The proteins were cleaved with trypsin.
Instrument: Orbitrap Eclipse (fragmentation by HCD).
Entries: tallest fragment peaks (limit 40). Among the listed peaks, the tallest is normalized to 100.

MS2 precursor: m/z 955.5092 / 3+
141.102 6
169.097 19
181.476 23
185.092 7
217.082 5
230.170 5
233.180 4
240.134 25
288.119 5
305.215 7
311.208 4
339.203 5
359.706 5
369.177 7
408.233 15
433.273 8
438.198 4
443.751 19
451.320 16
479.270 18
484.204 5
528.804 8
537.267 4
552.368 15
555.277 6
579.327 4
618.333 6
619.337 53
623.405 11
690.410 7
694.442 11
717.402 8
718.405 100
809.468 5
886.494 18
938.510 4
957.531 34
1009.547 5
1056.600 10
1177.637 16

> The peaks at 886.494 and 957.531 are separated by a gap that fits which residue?
A residue mass of 71.037, that of alanine (A), matches the observed gap of 71.037.

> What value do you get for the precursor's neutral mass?
A neutral mass of 2863.506 Da follows from (m/z − 1.00728) × 3.

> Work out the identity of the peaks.
y1+ +K(tmtpro): 451.320
y2+ +T: 552.368
y3+ +A: 623.405
y4+ +A: 694.442
y5+ +D: 809.468
y6+ +E: 938.510
y7+ +A: 1009.547
y9+ +PA: 1177.637
b1+ +(tmtpro)-Q: 433.273
b3+ +AD: 619.337
b4+ +V: 718.405
b6+ +PA: 886.494
b7+ +A: 957.531
b8+ +V: 1056.600
a4+: 690.410
int(PA-CO): 141.102
int(PA): 169.097
int(TD): 217.082
int(PAA): 240.134
int(TDA): 288.119
int(VPAA): 339.203
int(PAAE): 369.177
int(PAAED): 484.204
int(PAAVTD): 555.277
intact tag: 305.215

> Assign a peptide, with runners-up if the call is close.
(tmtpro)-QADVPAAVTDAAATTPAAEDAATK(tmtpro) [near certain]

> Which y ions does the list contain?
y1, y2, y3, y4, y5, y6, y7 and y9.

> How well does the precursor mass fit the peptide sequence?
Calc. m/z 955.5093, error -0.1 ppm.

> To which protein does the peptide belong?
Neuromodulin (Gap43, P06837, Mus musculus), residues 158 to 181.